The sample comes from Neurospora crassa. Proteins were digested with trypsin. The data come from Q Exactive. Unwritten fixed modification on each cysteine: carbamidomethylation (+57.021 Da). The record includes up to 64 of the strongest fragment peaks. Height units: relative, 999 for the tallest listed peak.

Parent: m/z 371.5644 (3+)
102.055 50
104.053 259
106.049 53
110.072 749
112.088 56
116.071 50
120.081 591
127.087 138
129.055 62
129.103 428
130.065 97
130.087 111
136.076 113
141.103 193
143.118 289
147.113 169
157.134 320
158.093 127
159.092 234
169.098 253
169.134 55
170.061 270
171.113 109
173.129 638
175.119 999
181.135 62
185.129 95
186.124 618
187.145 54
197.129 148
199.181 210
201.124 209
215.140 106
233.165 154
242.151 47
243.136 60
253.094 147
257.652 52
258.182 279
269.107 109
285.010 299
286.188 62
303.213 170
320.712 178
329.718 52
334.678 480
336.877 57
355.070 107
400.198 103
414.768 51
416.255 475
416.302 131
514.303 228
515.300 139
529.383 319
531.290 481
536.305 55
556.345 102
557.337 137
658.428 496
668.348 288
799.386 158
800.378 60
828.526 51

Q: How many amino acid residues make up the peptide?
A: The peptide is 10 residues long.

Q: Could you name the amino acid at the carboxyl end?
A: That is arginine (R).

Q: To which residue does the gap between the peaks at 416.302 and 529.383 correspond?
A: The residue mass of leucine or isoleucine (L/I) is 113.084, which matches the gap of 113.081.

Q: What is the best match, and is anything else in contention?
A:
  NVAGIEIIKR | almost certain, 99%

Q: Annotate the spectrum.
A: {"y1": 175.119, "a2": 186.124, "y5": 658.428, "y4": 529.383, "y5-H2O^2+": 320.712, "y2": 303.213, "y3": 416.302, "y1-NH3": 158.093, "y2-NH3": 286.188, "immonium R-NH3": 112.088, "y5^2+": 329.718, "y7": 828.526, "y7^2+": 414.768, "immonium E": 102.055, "int. AGI": 242.151}

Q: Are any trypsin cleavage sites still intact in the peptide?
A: 1, located after K9.

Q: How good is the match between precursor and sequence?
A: With a calculated m/z of 371.5644, the error comes to 0.0 ppm.

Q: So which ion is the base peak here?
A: Ion y1 is the peak at m/z 175.119: the last residue (R), charge 1+.